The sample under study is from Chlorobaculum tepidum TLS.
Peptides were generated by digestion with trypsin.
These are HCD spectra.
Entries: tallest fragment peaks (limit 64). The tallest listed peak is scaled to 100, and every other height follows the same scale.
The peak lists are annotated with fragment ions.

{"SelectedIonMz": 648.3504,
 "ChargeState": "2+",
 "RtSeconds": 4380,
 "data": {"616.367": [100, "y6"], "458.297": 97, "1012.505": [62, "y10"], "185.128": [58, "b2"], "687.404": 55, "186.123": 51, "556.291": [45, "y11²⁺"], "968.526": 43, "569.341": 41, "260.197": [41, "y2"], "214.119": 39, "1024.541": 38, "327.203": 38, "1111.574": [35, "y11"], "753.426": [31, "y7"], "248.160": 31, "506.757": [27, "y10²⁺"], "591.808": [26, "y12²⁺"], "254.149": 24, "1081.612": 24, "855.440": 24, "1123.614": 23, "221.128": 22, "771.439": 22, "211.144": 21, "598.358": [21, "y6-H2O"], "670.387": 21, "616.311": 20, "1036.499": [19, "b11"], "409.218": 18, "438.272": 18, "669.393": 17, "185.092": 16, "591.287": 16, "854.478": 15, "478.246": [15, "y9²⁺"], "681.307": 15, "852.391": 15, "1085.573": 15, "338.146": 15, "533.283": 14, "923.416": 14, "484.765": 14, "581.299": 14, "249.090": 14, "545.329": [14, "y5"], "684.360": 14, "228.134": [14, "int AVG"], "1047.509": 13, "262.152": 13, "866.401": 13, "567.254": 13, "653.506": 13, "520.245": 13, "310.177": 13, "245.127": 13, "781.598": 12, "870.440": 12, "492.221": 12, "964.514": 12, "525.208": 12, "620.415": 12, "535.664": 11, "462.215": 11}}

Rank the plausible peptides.
IAVGSDHAGVELK (0.99)

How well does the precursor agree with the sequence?
The computed m/z is 648.3513; the error is therefore -1.4 ppm.

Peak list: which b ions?
b2 and b11.

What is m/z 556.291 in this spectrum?
What appears at m/z 556.291 is y11²⁺, namely the last 11 residues (VGSDHAGVELK), charge 2+.